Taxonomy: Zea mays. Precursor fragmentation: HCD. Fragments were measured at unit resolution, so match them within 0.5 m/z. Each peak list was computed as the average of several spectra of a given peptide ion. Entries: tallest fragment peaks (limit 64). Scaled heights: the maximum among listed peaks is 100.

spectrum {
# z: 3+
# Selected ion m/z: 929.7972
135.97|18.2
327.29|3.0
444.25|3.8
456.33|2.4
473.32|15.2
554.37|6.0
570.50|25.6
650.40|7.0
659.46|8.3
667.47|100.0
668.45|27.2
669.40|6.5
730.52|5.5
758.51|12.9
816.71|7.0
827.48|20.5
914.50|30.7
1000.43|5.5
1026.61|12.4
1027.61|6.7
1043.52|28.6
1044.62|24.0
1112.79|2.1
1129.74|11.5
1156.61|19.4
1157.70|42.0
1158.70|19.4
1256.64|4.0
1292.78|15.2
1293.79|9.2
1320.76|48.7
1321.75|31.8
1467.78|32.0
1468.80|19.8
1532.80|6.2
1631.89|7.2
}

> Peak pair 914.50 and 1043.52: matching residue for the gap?
The difference is 129.02, which corresponds to glutamate (E), residue mass 129.04.

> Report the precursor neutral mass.
Neutral mass: 2786.370 Da; formula: (m/z − 1.00728) × 3.

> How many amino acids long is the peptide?
A total of 25 residues.

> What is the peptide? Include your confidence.
RPEYLVQGTLYPDVIESC(+57.02)PPPGSGR
Confidence: near certain
Alternatives: nothing close

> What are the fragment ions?
y5 473.32 | y7 667.47 | y8 827.48 | y9 914.50 | y10 1043.52 | y11 1156.61 | y14 1467.78 | b5 659.46 | b6 758.51 | b10 1157.70 | b11 1320.76 | b13 1532.80 | b14 1631.89 | b14^2 816.71 | y5-NH3 456.33 | y7-NH3 650.40 | y21-H2O^2 1112.79 | b9-H2O 1026.61 | a6 730.52 | a10 1129.74 | a11 1292.78 | y6 or b10-H2O^2 570.50 | Y immonium 135.97 | y7 isotope 668.45 | b10 isotope 1158.70 | b11 isotope 1321.75 | y14 isotope 1468.80

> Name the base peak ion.
It is y7 at m/z 667.47: the last 7 residues (PPPGSGR), charge 1+.

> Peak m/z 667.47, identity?
The peak at m/z 667.47 is assigned to y7, which represents the last 7 residues (PPPGSGR), charge 1+.